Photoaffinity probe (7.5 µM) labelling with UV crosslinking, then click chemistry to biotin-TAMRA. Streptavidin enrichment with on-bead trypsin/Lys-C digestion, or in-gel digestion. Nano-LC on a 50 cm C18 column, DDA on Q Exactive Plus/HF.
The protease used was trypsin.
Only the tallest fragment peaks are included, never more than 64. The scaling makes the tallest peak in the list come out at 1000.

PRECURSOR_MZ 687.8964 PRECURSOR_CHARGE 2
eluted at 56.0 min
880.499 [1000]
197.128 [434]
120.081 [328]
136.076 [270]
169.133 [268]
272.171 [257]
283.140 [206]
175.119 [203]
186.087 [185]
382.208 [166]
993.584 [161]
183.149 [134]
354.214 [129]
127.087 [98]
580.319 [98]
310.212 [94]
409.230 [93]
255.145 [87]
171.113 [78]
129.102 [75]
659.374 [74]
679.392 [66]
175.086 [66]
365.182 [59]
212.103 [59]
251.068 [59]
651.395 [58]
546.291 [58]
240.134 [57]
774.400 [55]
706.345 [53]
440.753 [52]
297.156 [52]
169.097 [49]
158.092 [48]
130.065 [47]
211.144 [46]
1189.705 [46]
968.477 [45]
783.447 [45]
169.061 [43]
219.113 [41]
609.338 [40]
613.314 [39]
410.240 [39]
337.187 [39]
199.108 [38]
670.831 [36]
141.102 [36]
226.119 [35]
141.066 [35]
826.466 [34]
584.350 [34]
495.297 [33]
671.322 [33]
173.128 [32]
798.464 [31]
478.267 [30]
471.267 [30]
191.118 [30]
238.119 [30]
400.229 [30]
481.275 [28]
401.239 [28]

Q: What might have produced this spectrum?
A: ANPVIPAQLAQPR (99%)

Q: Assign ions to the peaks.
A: 175.119 -> y1, 272.171 -> y2, 400.229 -> y3, 471.267 -> y4, 584.350 -> y5, 783.447 -> y7, 880.499 -> y8, 440.753 -> y8++, 993.584 -> y9, 1189.705 -> y11, 186.087 -> b2, 283.140 -> b3, 382.208 -> b4, 495.297 -> b5, 169.061 -> b2-NH3, 365.182 -> b4-NH3, 478.267 -> b5-NH3, 158.092 -> a2, 255.145 -> a3, 354.214 -> a4, 141.102 -> internal PA-CO, 169.097 -> internal PA, 169.133 -> internal PV-CO, 183.149 -> internal IP-CO, 197.128 -> internal PV, 211.144 -> internal IP, 212.103 -> internal NP, 226.119 -> internal QP, 297.156 -> internal PAQ, 310.212 -> internal PVI, 410.240 -> internal IPAQ, 481.275 -> internal PAQLA, 609.338 -> internal PAQLAQ

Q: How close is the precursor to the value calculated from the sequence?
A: Error in ppm: +0.2 (calculated m/z 687.8962).

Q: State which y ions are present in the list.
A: y1, y2, y3, y4, y5, y7, y8, y9 and y11.

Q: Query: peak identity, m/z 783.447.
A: The signal at m/z 783.447 is annotated y7: the last 7 residues (AQLAQPR), charge 1+.

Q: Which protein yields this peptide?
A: Indoleamine 2,3-dioxygenase (PTSG_11822, F2TZK8, Salpingoeca rosetta), residues 162 to 174.